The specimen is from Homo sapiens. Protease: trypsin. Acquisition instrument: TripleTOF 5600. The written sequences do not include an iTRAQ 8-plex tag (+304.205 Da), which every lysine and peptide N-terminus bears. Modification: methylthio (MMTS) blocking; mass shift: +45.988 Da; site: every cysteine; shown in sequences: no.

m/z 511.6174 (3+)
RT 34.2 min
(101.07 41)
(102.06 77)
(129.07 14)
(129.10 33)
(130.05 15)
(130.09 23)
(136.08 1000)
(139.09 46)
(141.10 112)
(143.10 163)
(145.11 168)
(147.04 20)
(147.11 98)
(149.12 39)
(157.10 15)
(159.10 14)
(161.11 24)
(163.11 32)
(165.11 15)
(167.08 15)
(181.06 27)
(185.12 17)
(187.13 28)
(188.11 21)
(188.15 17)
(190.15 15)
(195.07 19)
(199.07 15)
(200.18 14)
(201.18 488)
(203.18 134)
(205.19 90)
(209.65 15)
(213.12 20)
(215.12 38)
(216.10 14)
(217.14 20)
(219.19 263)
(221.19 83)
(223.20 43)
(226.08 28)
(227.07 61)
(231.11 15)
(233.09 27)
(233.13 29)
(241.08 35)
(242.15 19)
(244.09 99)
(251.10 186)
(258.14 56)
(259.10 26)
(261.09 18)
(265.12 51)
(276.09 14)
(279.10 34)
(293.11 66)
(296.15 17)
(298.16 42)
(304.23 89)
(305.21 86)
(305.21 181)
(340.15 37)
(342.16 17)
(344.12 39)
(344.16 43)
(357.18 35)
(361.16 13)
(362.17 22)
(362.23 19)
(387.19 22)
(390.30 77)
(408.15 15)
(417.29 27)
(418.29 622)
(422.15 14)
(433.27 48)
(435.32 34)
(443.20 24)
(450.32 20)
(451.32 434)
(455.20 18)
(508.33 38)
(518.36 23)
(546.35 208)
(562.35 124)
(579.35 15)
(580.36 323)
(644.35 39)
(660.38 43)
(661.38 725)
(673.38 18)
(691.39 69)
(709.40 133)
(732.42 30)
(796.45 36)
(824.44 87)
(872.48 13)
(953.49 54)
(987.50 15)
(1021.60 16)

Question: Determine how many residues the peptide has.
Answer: It has 7 residues.

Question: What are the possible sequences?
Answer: LQDYEEK, probability 99%

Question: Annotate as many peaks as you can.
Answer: 101.07 is Imm-Q, 102.06 is Imm-E, 136.08 is Imm-Y, 244.09 is internal QD, 265.12 is internal YE-CO, 293.11 is internal YE, 305.21 is cleaved tag, 390.30 is a1, 418.29 is b1, 422.15 is internal YEE, 451.32 is y1, 518.36 is a2, 546.35 is b2, 562.35 is y2-H2O, 580.36 is y2, 644.35 is b3-NH3, 661.38 is b3, 691.39 is y3-H2O, 709.40 is y3, 796.45 is a4, 824.44 is b4, 953.49 is b5, 987.50 is y5

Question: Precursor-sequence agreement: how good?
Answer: Using the theoretical m/z of 511.6187, one obtains an error of -2.6 ppm.